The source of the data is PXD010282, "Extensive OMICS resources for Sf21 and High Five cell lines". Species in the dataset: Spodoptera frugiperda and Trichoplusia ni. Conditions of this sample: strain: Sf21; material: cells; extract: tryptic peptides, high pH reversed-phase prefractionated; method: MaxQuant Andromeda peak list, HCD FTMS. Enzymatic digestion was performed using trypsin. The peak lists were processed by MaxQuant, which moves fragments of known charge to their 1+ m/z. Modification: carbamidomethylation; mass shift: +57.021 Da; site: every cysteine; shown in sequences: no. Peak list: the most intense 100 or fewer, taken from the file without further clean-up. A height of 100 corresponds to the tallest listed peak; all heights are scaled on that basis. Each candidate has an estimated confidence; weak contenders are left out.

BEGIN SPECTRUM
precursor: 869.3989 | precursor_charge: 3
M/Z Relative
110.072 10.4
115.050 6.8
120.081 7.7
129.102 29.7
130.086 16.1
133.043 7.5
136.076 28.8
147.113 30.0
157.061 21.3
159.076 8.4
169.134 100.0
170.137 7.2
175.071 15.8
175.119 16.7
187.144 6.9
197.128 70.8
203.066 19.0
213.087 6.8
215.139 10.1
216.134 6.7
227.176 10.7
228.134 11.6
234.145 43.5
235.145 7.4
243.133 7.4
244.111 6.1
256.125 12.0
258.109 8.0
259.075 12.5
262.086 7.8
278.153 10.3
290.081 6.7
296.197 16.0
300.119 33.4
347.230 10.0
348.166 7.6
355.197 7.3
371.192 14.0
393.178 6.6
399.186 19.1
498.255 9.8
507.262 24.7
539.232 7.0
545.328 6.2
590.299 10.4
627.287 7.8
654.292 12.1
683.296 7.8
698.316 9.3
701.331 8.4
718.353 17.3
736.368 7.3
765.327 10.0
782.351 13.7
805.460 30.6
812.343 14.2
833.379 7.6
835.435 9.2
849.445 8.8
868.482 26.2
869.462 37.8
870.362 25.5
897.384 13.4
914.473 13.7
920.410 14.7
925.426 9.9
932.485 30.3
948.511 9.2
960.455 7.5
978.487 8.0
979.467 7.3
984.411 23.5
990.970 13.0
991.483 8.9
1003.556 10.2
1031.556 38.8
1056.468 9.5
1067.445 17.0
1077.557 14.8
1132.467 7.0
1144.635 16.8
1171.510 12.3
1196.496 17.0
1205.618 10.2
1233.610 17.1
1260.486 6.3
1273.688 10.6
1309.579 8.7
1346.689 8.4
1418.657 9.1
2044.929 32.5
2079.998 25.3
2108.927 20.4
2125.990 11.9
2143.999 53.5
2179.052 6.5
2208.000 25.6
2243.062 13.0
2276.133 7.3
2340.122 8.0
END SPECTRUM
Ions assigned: 147.11 y1 | 234.15 y2 | 347.23 y3 | 507.26 y4 | 654.29 y5 | 782.35 y6 | 897.38 y7 | 984.41 y8 | 1260.49 y10 | 2108.93 y17 | 2208.00 y18 | 203.07 b2 | 300.12 b3 | 399.19 b4 | 498.26 b5 | 1233.61 b11 | 1346.69 b12 | 129.10 y1-H2O | 130.09 y1-NH3 | 216.13 y2-H2O | 590.30 y5-CH4SO | 718.35 y6-CH4SO | 765.33 y6-NH3 | 833.38 y7-CH4SO | 920.41 y8-CH4SO | 1067.45 y9-CH4SO | 1196.50 y10-CH4SO | 1309.58 y11-CH4SO | 2044.93 y17-CH4SO | 2144.00 y18-CH4SO | 2243.06 y19-CH4SO | 2340.12 y20-CH4SO | 175.07 a2 | 371.19 a4 | 1205.62 a11 | 296.20 internal PVV | 133.04 imm. C(cam) | 136.08 imm. Y
Call: SDPVVSYRETVIEM(ox)SDQM(ox)CLSK, 0.99
Calculated mass: 2605.1710 Da | Backbone bonds with an ion: 14 of 21 | Species: Spodoptera frugiperda | Observed mass: 2605.175 Da | Residues whose order the peaks leave open: S1-D2, S6-V11, E13-M14